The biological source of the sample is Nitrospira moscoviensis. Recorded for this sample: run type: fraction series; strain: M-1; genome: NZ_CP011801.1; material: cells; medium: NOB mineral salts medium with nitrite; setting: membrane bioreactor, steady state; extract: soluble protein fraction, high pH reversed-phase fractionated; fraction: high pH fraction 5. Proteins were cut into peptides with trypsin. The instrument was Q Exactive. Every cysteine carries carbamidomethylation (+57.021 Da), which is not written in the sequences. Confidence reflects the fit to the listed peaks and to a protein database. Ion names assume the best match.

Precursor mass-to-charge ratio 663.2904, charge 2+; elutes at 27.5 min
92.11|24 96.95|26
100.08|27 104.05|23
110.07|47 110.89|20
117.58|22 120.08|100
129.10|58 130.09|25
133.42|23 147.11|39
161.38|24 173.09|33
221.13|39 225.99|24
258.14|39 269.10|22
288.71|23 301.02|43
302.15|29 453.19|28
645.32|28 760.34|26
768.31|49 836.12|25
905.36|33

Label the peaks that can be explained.
mz,ion
104.05,immonium M
110.07,immonium H
120.08,immonium F
129.10,y1-H2O+
130.09,y1-NH3+
147.11,y1+
173.09,b2+
258.14,y2-NH3+
269.10,int(HM)
302.15,b3-H2O+
453.19,y7++
760.34,b7+
768.31,y6+
905.36,y7+

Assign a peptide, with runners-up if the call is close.
* ATFTHMACMQK (very high, 99%)